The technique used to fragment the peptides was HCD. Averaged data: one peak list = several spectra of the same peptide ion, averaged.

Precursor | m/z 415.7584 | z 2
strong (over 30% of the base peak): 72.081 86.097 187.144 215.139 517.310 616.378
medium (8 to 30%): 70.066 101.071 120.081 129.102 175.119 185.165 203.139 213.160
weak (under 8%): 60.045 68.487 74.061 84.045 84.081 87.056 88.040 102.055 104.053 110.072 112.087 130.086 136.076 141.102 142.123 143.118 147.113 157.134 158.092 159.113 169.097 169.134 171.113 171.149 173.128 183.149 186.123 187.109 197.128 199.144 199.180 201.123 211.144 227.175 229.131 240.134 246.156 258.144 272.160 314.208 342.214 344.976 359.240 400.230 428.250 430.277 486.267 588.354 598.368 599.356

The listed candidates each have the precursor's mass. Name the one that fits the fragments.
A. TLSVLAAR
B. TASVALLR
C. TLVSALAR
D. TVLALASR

Select C (TLVSALAR). Matches (b and y ions) = 5 for A, 1 for B, 8 for C and 4 for D.

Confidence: very strong, 99%
Peak identities:
175.12 → y1
246.16 → y2
359.24 → y3
430.28 → y4
517.31 → y5
616.38 → y6
215.14 → b2
314.21 → b3
158.09 → y1-NH3
229.13 → y2-NH3
342.21 → y3-NH3
598.37 → y6-H2O
599.36 → y6-NH3
197.13 → b2-H2O
74.06 → a1
187.14 → a2
159.11 → int(VS-CO)
169.10 → int(VS-H2O)
185.17 → int(LV-CO)
187.11 → int(VS)
213.16 → int(LV)
240.13 → int(VSA-H2O)
258.14 → int(VSA)
272.16 → int(SAL)
60.05 → imm. S
72.08 → imm. V
86.10 → imm. L/I
112.09 → imm. R-NH3